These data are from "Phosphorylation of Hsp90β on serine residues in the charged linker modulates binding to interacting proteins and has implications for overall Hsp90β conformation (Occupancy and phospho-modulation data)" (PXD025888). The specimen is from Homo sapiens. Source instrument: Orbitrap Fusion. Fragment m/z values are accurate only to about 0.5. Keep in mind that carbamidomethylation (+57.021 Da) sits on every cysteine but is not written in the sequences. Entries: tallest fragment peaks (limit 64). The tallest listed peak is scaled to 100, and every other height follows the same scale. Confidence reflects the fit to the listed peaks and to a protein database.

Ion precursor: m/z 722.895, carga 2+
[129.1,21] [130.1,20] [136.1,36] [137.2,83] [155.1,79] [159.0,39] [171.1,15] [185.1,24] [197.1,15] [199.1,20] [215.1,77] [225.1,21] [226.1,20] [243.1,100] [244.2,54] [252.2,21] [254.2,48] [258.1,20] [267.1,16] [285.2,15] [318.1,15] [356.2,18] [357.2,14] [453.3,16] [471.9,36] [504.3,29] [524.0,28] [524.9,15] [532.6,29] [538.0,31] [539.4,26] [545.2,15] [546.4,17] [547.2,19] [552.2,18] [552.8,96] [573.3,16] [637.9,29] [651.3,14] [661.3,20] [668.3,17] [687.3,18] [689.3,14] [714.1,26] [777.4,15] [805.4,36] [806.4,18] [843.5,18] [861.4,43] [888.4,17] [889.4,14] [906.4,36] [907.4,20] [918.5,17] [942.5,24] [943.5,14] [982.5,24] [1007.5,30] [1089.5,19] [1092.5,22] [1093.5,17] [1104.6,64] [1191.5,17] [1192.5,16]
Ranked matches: {"ELLFHHEWVVK(+8)": "99%"}
Monoisotopic mass: 1443.7754 Da | Bonds covered: 9 of 10 | Neutral mass: 1443.775 Da | Residues the ladder does not order: E1-L2
Annotation: 155.1 y1, 254.2 y2, 539.4 y4, 668.3 y5, 805.4 y6, 942.5 y7, 471.9 y7++, 1089.5 y8, 545.2 y8++, 243.1 b2, 356.2 b3, 777.4 b6, 906.4 b7, 1092.5 b8, 1191.5 b9, 137.2 y1-H2O, 225.1 b2-H2O, 888.4 b7-H2O, 215.1 a2, 714.1 p-H2O++, 159.0 imm. W, 806.4 y6 isotope, 907.4 b7 isotope, 943.5 y7 isotope, 1093.5 b8 isotope